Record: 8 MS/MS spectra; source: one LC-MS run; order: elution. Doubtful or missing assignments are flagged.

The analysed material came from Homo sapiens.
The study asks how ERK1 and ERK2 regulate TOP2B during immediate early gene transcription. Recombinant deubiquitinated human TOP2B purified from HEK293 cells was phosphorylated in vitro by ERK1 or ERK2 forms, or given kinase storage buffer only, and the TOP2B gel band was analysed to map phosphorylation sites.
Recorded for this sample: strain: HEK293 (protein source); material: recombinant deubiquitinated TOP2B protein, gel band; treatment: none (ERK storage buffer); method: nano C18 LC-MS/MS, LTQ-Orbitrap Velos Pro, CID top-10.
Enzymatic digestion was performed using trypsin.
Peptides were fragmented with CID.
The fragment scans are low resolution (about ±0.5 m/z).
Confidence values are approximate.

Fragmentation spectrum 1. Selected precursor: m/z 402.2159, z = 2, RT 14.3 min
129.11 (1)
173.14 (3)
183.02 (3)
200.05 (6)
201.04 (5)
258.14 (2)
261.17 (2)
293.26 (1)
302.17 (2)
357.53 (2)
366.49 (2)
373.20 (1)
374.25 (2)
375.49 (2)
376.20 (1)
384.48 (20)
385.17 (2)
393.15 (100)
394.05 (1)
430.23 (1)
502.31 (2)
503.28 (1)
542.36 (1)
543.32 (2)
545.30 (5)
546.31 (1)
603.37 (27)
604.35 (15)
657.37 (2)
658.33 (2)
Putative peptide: AQ(+0.98)TQLNK (fair, 70%) / AQTQ(+0.98)LNK (speculative, 25%)
The doubt is over which residue is modified.
Ions assigned (best match): y2 at 261.17; y3 at 374.25; y4 at 502.31; y5 at 603.37; b4 at 430.23; b5 at 543.32; b6 at 657.37; b2-H2O at 183.02; a2 at 173.14; parent-H2O^2 at 393.15

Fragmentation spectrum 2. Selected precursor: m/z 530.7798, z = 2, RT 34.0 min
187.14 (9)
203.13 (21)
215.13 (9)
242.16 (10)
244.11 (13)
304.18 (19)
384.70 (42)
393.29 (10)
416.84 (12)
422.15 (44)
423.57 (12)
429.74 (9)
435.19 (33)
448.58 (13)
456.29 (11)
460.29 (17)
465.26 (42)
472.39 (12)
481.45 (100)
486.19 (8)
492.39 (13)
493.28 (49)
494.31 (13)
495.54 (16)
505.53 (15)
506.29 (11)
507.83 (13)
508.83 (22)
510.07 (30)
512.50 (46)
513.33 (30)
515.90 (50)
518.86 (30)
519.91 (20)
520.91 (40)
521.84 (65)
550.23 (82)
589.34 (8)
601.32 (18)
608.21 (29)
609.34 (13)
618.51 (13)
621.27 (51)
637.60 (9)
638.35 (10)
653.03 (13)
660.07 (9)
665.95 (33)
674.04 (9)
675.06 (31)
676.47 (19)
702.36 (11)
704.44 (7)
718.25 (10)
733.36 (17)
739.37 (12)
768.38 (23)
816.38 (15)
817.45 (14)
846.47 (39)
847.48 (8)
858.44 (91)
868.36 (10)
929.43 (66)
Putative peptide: DKLDETGVAL (firm, 99%)
Ions assigned: y2 at 203.13; y5 at 460.29; y6 at 589.34; y7 at 704.44; b2 at 244.11; b4 at 472.39; b5 at 601.32; b6 at 702.36; b8 at 858.44; b9 at 929.43; b9^2 at 465.26; parent-H2O^2 at 521.84

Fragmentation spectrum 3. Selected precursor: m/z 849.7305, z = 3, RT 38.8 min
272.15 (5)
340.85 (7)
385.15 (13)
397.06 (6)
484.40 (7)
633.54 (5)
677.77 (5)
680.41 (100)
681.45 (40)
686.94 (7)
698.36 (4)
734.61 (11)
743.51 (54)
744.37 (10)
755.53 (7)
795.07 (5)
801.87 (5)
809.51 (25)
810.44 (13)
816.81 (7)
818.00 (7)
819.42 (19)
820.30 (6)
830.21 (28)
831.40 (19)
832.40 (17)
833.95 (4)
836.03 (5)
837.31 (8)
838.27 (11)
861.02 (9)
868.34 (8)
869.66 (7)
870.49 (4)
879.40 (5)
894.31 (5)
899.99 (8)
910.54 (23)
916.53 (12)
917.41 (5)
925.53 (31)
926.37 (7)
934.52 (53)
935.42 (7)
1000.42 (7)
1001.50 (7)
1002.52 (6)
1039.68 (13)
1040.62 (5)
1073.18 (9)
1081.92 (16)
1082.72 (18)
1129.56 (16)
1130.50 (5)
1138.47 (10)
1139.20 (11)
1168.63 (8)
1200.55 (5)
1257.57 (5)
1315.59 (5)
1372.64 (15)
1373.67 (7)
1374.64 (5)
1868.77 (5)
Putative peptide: WSDDESKSESDLEETEPVVIPR (good, 90%)
Ions assigned: y2 at 272.15; y3 at 385.15; y4 at 484.40; y6 at 680.41; y6^2 at 340.85; y7 at 809.51; y8 at 910.54; y9 at 1039.68; y10 at 1168.63; b8 at 935.42; b14^2 at 819.42; b16^2 at 934.52; b19^2 at 1081.92; b20^2 at 1138.47; b15-H2O^2 at 861.02; b16-H2O^2 at 925.53; b19-H2O^2 at 1073.18; b20-H2O^2 at 1129.56; y6 13C at 681.45; y7 13C at 810.44; y9 13C at 1040.62

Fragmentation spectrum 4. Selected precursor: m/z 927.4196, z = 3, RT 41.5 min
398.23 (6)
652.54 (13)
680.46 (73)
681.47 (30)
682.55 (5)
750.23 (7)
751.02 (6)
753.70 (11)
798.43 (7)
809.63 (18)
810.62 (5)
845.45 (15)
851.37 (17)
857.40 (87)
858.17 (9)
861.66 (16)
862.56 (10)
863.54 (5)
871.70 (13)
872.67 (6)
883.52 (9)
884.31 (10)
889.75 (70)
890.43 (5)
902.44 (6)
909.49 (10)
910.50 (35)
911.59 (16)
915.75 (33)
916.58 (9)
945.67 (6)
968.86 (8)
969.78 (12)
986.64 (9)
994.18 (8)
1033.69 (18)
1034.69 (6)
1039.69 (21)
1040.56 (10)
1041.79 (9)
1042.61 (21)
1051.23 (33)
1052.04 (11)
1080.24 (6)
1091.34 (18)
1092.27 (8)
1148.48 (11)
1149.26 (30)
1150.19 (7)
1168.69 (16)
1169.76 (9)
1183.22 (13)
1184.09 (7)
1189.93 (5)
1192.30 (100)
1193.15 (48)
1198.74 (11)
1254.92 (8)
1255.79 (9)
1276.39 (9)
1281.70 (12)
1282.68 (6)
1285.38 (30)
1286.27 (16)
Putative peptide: unknown

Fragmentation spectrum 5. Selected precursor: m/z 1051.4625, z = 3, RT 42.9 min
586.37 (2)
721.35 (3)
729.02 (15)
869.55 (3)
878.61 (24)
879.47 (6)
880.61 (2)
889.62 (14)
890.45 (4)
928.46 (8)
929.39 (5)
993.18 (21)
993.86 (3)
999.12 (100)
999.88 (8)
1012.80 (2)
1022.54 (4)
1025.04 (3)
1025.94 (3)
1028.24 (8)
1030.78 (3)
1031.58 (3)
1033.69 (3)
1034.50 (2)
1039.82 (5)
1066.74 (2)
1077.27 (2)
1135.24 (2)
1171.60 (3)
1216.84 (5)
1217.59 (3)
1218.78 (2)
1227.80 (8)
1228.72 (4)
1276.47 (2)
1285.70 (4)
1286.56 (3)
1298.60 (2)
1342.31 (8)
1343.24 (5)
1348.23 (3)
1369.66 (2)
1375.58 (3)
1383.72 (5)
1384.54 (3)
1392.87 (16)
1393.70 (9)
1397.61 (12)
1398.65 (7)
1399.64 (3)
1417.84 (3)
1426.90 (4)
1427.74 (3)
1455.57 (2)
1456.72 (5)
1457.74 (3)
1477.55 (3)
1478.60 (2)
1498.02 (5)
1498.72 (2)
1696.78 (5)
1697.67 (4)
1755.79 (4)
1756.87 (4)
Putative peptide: ASPITNDGEDEFVPSDGLDKDEYTFSPGK and a sodium ion in place of a proton (+21.982 Da), position not fixed by the fragments (tentative, 40%) / anything else (tentative, 60%)
Ions assigned: y8 at 928.46; y10 at 1171.60; y13 at 1456.72; y13^2 at 729.02; y16 at 1755.79; y16^2 at 878.61; y22^2 at 1227.80; y24^2 at 1342.31; y25^2 at 1392.87; y27^3 at 999.12; b12 at 1298.60; b13 at 1397.61; b16 at 1696.78; y8 13C at 929.39; b13 13C at 1398.65; y13 13C at 1457.74; b16 13C at 1697.67; y16 13C at 1756.87

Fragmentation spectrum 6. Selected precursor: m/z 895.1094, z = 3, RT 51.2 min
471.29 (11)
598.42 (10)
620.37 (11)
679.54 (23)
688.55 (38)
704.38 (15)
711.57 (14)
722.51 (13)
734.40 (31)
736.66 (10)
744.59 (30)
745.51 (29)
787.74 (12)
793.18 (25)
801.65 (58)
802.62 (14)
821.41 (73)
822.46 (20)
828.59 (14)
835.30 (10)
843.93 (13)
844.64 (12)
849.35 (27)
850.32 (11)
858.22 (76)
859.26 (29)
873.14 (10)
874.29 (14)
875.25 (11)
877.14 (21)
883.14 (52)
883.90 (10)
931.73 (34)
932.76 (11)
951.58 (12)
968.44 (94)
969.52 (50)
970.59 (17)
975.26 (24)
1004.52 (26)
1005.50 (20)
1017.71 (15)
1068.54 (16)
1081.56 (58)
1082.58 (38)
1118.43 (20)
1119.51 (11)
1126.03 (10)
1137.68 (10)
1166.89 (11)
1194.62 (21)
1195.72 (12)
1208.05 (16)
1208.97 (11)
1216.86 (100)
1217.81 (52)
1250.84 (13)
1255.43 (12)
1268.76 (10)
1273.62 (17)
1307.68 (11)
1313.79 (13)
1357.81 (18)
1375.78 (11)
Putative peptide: HLTYNDFIN(+0.98)KELILFSNSDNER (fair, 70%) / HLTYNDFINKELILFSNSDNER with an M+1 precursor (speculative, 10%) / HLTYN(+0.98)DFINKELILFSNSDNER (speculative, 5%)
Ions assigned (best match): y5 at 620.37; y6 at 734.40; y7 at 821.41; y8 at 968.44; y9 at 1081.56; y10 at 1194.62; y11 at 1307.68; y19^2 at 1166.89; y20^2 at 1216.86; y21^2 at 1273.62; b8 at 1004.52; b14^2 at 858.22; b21^2 at 1255.43; y7 13C at 822.46; y8 13C at 969.52; b8 13C at 1005.50; y9 13C at 1082.58; y10 13C at 1195.72

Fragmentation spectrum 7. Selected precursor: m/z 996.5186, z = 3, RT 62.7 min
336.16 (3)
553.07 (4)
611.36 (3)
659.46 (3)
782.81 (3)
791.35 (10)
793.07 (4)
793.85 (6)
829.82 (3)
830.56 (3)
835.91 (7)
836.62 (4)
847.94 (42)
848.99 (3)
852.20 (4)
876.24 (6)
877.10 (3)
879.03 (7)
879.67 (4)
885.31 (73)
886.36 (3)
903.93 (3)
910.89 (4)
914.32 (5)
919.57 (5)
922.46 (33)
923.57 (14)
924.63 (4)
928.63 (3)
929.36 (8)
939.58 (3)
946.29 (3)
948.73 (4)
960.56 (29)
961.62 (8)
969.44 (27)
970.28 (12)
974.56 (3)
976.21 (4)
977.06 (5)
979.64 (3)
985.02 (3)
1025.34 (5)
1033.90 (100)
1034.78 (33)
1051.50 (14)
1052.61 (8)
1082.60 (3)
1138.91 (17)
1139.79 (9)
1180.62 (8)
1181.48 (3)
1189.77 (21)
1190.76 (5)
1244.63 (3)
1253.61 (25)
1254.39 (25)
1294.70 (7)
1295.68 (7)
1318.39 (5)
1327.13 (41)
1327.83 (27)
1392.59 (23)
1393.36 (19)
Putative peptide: TQLEHILLRPDTYIGSVEPLTQFMW (firm, 99%)
Ions assigned: y2 at 336.16; y4 at 611.36; y7 at 922.46; y8 at 1051.50; y11 at 1294.70; b8 at 948.73; b9^2 at 553.07; b13^2 at 791.35; b14^2 at 847.94; b15^2 at 876.24; b16^2 at 919.57; b17^2 at 969.44; b18^2 at 1033.90; b20^2 at 1138.91; b22^2 at 1253.61; b23^2 at 1327.13; b24^2 at 1392.59; b21-NH3^2 or b21-H2O^2 at 1180.62; y7 13C at 923.57; y8 13C at 1052.61; y11 13C at 1295.68

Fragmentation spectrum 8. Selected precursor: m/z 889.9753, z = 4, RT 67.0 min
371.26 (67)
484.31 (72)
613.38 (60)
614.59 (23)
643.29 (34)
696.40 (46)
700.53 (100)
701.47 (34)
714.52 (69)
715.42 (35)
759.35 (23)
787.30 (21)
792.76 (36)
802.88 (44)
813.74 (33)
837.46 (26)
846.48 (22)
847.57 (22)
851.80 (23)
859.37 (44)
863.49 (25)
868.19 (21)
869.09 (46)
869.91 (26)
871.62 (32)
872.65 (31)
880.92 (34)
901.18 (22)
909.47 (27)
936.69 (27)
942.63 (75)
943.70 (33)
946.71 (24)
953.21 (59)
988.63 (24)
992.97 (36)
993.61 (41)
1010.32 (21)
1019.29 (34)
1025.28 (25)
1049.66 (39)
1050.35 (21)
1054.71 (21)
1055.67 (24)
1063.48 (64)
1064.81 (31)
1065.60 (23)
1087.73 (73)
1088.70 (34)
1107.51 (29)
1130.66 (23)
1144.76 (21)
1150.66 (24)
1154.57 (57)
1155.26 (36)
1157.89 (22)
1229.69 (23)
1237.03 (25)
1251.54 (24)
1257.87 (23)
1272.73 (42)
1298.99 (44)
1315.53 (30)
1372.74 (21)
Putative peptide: GTIEELAPN(+0.98)QYVISGEVAILNSTTIEISELPVR (tentative, 50%) / GTIEELAPNQ(+0.98)YVISGEVAILNSTTIEISELPVR (speculative, 35%) / anything else (speculative, 15%)
The doubt is over which residue is modified.
Ions assigned (best match): y3 at 371.26; y4 at 484.31; y5 at 613.38; y6 at 700.53; y7 at 813.74; y8 at 942.63; y9 at 1055.67; y11 at 1257.87; y18^2 at 992.97; y20^2 at 1064.81; b6 at 643.29; b7 at 714.52; b10 at 1054.71; b16^2 at 851.80; b19^2 at 993.61; b20^2 at 1050.35; b21^2 at 1107.51; b22^2 at 1150.66; b24^2 at 1251.54; b26^2 at 1372.74; b7-H2O at 696.40; b9-NH3 at 909.47; y6 13C at 701.47; b7 13C at 715.42; y8 13C at 943.70